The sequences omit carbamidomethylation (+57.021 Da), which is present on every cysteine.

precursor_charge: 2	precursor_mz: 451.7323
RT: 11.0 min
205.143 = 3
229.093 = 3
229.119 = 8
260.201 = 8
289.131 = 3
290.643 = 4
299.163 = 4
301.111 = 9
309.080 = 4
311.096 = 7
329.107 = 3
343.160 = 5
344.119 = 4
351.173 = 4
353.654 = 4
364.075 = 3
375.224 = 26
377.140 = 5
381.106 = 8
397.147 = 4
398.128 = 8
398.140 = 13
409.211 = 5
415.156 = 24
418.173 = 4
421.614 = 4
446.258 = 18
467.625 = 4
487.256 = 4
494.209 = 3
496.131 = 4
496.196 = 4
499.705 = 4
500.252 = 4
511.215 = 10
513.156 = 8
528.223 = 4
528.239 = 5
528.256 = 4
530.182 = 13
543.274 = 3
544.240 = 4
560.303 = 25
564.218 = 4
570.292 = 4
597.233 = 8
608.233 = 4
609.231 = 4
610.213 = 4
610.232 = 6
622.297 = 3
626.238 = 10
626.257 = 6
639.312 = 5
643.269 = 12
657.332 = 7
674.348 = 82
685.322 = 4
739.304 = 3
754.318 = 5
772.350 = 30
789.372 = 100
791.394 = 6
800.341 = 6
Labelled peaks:
260.201 y2 +LK
375.224 y3 +D
446.258 y4 +A
560.303 y5 +N
674.348 y6 +N
789.372 y7 +D
229.119 b2 +LD
343.160 b3 +N
528.239 b5 +NA
643.269 b6 +D
543.274 y5-NH3
772.350 y7-NH3
511.215 b5-NH3
626.238 b6-NH3
229.093 internal-NN
344.119 internal-DNN
415.156 internal-DNNA
Likeliest peptide: LDNNADLK
Posterior probability: 0.99
Monoisotopic mass: 901.4505 Da
Precursor error: -0.5 ppm
Share of listed intensity explained: 61%
Backbone bonds with an ion: 6 of 7
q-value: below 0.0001
Neutral mass: 901.450 Da
Residues the ladder does not order: L7-K8

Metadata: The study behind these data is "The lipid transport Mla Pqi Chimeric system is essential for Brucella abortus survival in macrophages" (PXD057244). Sample organism: Brucella abortus. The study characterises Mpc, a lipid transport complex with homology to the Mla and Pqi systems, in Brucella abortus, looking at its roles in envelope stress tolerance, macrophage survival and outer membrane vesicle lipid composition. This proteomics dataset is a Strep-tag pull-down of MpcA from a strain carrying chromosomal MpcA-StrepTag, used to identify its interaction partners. The sample: material: cell lysate; extract: Strep-tag affinity pull-down of MpcA (MagStrep XT beads). The proteins had been digested by trypsin. The data come from timsTOF Pro.